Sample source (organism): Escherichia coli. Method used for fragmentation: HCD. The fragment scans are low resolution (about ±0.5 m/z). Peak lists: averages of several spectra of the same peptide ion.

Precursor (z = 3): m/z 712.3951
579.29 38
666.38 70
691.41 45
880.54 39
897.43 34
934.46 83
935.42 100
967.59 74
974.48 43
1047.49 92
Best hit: VIEDQLQAGTLSEVAVPLPR (about even)
Marked peaks:
- 880.54: y8
- 967.59: y9
- 897.43: b8 or y17(2+)